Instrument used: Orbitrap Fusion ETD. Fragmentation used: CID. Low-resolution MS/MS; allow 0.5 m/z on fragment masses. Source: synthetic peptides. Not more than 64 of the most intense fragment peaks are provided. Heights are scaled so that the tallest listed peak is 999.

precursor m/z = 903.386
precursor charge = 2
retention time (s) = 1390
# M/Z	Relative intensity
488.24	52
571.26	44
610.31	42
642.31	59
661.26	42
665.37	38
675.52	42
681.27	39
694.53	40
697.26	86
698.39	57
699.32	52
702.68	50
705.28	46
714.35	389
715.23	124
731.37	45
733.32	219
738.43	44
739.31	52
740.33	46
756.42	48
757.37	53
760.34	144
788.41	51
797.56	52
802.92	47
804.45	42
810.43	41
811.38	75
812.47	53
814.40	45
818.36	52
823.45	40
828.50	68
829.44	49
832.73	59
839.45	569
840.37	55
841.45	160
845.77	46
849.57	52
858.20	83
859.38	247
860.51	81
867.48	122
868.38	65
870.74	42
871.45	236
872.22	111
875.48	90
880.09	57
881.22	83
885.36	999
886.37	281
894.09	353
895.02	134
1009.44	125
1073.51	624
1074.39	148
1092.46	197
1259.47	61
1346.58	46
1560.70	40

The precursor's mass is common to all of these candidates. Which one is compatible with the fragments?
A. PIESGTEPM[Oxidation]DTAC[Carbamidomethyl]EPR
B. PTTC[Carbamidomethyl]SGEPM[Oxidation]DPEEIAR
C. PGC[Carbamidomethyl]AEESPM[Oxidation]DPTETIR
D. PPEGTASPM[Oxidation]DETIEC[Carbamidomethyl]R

B: PTTC[Carbamidomethyl]SGEPM[Oxidation]DPEEIAR.

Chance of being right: 0.99
Ion assignments:
y4: 488.24
y6-NH3: 697.26
a7: 705.28
y6: 714.35
b7: 733.32
y14²⁺: 804.45
y7-H2O: 811.38
parent-H2O²⁺: 894.09
y9: 1073.51
b10: 1092.46
y11: 1259.47
y12: 1346.58
b14: 1560.70